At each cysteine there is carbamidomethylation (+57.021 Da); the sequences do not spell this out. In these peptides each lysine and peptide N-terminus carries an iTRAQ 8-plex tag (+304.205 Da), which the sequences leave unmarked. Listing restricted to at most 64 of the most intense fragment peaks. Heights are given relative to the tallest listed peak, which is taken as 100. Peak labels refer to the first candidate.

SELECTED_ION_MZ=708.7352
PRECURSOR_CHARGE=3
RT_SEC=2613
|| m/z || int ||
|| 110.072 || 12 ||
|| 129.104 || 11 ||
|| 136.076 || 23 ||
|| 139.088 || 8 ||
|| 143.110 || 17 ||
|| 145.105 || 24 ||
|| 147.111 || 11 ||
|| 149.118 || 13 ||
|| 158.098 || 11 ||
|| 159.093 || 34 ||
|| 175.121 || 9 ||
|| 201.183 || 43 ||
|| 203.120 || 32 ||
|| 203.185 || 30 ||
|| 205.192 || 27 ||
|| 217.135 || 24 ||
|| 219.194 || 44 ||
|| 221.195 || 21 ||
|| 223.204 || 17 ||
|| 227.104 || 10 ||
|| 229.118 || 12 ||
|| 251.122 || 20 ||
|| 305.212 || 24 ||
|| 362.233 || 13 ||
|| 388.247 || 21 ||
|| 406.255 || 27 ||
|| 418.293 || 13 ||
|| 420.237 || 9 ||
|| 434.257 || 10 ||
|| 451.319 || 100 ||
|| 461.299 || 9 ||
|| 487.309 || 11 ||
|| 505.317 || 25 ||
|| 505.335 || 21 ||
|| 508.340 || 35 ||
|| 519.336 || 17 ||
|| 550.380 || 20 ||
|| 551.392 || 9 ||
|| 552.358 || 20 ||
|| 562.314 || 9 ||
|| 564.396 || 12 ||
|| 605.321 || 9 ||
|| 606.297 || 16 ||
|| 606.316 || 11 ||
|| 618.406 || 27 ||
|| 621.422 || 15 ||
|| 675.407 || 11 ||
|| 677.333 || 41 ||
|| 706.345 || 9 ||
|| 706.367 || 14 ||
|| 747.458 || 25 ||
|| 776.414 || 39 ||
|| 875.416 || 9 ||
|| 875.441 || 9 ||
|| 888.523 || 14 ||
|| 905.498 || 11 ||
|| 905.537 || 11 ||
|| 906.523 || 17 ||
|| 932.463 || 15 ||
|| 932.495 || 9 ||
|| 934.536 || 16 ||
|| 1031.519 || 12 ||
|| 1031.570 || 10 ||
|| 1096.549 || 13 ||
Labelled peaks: 305.212 is intact tag, 362.233 is b1, 451.319 is y1, 564.396 is y2, 605.321 is b3, 621.422 is y3, 706.367 is b4, 932.463 is b6, 1031.519 is b7
Best hit: GQDTPEVLMDIGLK
Confidence: good, 90%
Next best: none in contention
Calculated monoisotopic mass: 2123.1758 Da; Mass error: +3.8 ppm; From protein: receptor protein-tyrosine kinase (AXL, A0ABI7XC70); Species: Felis catus; Order not shown by the fragments: Q2-D3, P5-E6, L8-I11

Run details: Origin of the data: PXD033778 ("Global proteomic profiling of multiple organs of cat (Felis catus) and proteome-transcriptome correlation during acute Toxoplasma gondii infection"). Material from Felis catus was analysed. Conditions of this sample: time: 7 days post-infection. For digestion, trypsin was used. MS used: TripleTOF 5600.